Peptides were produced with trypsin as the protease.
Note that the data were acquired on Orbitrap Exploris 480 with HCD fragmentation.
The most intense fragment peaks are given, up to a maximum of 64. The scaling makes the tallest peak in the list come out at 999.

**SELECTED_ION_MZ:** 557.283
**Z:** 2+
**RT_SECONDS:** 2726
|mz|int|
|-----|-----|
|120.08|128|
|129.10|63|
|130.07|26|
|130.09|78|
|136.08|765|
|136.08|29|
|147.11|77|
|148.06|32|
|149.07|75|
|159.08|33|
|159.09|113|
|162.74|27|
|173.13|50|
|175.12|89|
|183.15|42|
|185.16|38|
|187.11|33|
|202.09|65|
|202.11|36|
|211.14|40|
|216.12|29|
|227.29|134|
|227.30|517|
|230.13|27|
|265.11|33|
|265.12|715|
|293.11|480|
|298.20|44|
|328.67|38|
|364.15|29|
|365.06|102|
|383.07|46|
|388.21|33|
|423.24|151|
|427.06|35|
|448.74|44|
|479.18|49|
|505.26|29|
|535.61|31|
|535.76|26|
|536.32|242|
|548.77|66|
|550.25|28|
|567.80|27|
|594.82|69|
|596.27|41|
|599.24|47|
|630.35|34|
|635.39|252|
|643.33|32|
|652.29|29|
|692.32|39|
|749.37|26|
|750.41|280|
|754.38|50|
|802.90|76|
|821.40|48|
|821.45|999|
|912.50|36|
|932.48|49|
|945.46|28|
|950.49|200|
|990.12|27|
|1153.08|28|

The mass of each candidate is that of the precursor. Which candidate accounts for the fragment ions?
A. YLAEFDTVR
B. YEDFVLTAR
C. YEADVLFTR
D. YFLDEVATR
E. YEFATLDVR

YEADVLFTR (C).

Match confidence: confident, 99%
Marked peaks: immonium F at 120.08 | immonium Y at 136.08 | y1+ at 175.12 | a2+ at 265.12 | b2+ at 293.11 | b3+ at 364.15 | y3+ at 423.24 | b4+ at 479.18 | y4+ at 536.32 | precursor-NH3++ at 548.77 | y5+ at 635.39 | y6+ at 750.41 | y7+ at 821.45 | y8-H2O+ at 932.48 | y8+ at 950.49